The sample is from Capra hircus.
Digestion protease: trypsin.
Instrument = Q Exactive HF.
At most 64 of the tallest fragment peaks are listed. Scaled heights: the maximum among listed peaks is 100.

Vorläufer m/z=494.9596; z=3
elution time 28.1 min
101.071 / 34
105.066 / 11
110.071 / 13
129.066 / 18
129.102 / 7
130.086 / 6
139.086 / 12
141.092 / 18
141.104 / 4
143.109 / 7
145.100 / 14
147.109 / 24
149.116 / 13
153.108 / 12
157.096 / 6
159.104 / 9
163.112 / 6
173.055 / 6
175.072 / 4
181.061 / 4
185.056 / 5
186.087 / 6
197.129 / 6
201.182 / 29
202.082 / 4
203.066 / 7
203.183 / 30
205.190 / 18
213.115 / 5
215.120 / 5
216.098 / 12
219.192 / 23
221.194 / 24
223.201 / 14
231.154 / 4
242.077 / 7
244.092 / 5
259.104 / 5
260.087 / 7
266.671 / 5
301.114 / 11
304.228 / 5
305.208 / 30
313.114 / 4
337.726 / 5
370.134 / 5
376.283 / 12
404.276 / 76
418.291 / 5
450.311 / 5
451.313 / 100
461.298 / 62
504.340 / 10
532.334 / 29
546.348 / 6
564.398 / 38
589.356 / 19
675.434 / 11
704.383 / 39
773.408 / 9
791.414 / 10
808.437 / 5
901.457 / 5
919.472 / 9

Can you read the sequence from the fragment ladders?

The neutral mass of the precursor (m/z 494.9596, 3+) is 1481.857 Da.

b series | from N-terminus | start H+ (1.007):
b1 404.276: +403.269 = V with the terminal +304.21
b2 461.298: +57.022 = G
b3 532.334: +71.036 = A
b4 589.356: +57.022 = G
b5 704.383: +115.027 = D
b6 791.414: +87.031 = S
b7 919.472: +128.058 = Q
Step from the final b ion to the whole peptide (MH+ - H2O): 545.38 = a gap, perhaps K(+304.21) + L/I

Reading, N- to C-terminus: (itraq8)-VGAGDSQ<gap 545.38> (unresolved stretches are given as masses).

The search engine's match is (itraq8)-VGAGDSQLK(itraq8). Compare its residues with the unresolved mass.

LK(itraq8) accounts for the 545.38 gap (calc. 545.384).
Its calculated mass is 1481.866 Da, and the precursor gives 1481.857.

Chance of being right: 99%
Fragment annotation: {"y1": 451.31, "y2": 564.40, "b1": 404.28, "b2": 461.30, "b3": 532.33, "b4": 589.36, "b5": 704.38, "b6": 791.41, "b7": 919.47, "y3-NH3": 675.43, "b6-H2O": 773.41, "b7-H2O": 901.46, "a1": 376.28, "a3": 504.34, "internal-GA": 129.07, "internal-GD": 173.06, "internal-DS-CO": 175.07, "internal-DS-H2O": 185.06, "internal-GAG": 186.09, "internal-DS": 203.07, "internal-SQ": 216.10, "internal-GDS-H2O": 242.08, "internal-AGD": 244.09, "internal-GDS": 260.09, "internal-GAGD": 301.11, "immonium Q": 101.07, "cleaved tag": 305.21}